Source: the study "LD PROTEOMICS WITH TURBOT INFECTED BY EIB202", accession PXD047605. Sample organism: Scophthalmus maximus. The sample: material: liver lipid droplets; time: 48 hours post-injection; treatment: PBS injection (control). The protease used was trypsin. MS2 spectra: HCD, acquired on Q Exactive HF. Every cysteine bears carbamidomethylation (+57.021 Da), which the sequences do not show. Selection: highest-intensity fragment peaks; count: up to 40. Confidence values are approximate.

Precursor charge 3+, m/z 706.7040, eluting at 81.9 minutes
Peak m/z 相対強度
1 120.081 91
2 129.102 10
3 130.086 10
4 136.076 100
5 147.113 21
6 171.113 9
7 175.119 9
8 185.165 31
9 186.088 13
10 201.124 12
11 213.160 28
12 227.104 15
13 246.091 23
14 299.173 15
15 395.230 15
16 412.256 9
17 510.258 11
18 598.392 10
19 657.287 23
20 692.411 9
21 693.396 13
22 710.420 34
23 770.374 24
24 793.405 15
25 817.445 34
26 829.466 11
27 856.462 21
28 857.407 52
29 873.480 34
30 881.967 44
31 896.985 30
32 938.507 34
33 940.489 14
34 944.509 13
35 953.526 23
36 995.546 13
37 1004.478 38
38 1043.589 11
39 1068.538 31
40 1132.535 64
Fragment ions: 147.113 y1; 395.230 y3; 510.258 y4; 657.287 y5; 770.374 y6; 857.407 y7; 1004.478 y8; 1132.535 y10; 186.088 b2; 299.173 b3; 412.256 b4; 710.420 b7; 873.480 b8; 1043.589 b10; 129.102 y1-H2O; 130.086 y1-NH3; 793.405 y7-CH4SO; 1068.538 y10-CH4SO; 692.411 b7-H2O; 693.396 b7-NH3; 856.462 b8-NH3; 171.113 int GI; 201.124 int SL; 120.081 imm F; 136.076 imm Y
Proposed peptides:
1. QGILLGQYLGAFSLM[+15.9949]DTFK, probability 99%
PTMs: oxidation on M15
Molecular formula: C98H152N22O28S
Theoretical neutral mass: 2117.0867 Da
Error: +1.6 ppm
Matched intensity: 67%
Backbone bonds with an ion: 14 of 18
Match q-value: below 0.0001
Taxon: Scophthalmus maximus
Observed mass: 2117.090 Da
Stretches of unproven order: Q1-G2, L5-Q7, T17-F18